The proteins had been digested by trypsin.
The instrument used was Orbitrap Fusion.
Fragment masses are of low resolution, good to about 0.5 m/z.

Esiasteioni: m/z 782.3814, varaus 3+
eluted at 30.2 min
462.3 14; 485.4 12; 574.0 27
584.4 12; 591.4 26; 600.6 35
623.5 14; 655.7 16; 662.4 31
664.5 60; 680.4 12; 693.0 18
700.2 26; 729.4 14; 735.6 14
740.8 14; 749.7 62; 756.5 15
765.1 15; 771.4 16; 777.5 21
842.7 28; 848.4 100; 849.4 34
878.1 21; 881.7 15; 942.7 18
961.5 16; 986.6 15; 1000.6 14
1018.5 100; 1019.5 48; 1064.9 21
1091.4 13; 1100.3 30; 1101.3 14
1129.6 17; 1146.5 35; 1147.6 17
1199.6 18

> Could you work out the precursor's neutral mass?
The value is 2344.122 Da, the product of (m/z − 1.00728) and 3.

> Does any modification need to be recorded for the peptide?
Negative.

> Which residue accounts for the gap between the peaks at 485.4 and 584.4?
Observed 99.0, residue mass 99.1, matched to valine (V).

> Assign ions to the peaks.
y4 462.3; b5 485.4; y11 2+ 574.0; b6 584.4; y5 or b12-H2O 2+ 591.4; b12 2+ 600.6; y12 2+ 623.5; y6 662.4; b13 2+ 664.5; y13 2+ 680.4; b14 2+ 693.0; b15 2+ 749.7; b8 756.5; y7 777.5; b17 2+ 842.7; y8 848.4; y8 isotope 849.4; b18 2+ 878.1; y17 2+ 881.7; b19 2+ 942.7; y9 961.5; b10 986.6; y10 1018.5; y10 isotope 1019.5; b22 2+ 1100.3; y11 1146.5; y11 isotope 1147.6; b12 1199.6

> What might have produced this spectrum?
AKADVVGDMVNVQGLADAEDEAK
Confidence: very strong, 99%